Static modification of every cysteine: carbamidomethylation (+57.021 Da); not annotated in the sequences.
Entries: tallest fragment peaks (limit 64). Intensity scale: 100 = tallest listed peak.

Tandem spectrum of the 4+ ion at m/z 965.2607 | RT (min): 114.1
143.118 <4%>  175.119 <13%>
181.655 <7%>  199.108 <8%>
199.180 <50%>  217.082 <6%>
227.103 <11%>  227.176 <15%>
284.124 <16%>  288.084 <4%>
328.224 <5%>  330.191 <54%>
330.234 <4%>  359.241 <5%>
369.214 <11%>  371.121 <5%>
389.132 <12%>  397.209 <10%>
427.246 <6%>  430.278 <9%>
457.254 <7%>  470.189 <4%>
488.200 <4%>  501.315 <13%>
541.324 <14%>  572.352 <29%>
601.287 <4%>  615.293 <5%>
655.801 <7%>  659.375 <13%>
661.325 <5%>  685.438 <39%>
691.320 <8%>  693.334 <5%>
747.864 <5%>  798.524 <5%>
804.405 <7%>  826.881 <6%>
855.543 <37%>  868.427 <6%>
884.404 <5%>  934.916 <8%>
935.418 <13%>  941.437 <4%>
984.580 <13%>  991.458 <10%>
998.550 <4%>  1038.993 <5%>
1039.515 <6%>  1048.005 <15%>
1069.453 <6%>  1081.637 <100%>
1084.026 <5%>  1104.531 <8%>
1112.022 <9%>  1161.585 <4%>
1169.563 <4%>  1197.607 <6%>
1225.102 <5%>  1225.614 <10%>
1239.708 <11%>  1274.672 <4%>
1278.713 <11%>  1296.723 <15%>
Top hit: LITDGDVAGAISACRPHSGTDLLAGIGGTPEGIIAAAAIR [strong, 90%]
Modified residues: only the fixed ones; Taxon: Mycobacterium tuberculosis; Observed mass: 3857.014 Da; Order taken from the database: D4-D6, V7-D21, L23-G25, G28-T29, A38-I39
Identified fragments:
y_1 +R 175.12
y_3 +AI 359.24
y_4 +A 430.28
y_5 +A 501.32
y_6 +A 572.35
y_7 +I 685.44
y_8 +I 798.52
y_9 +G 855.54
y_10 +E 984.58
y_11 +P 1081.64
y_11 2+ 541.32
y_13 +GT 1239.71
y_14 +G 1296.72
b_2 +LI 227.18
b_3 +T 328.22
b_6 +DGD 615.29
b_21 2+ 1048.01
b_22 2+ +L 1104.53
b_25 2+ +LAG 1225.10
y_14-H2O 1278.71
b_21-H2O 2+ 1038.99
a_2 199.18
internal-TP 199.11
internal-TD 217.08
internal-PE 227.10
internal-PEG 284.12
internal-DGD 288.08
internal-TDGD 389.13
internal-PEGI 397.21
b_25 2+ isotope 1225.61

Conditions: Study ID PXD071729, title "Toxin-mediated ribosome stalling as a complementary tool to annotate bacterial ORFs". Species: Mycobacterium tuberculosis H37Rv. Digestion protease: trypsin. The peptides were measured on Orbitrap Eclipse.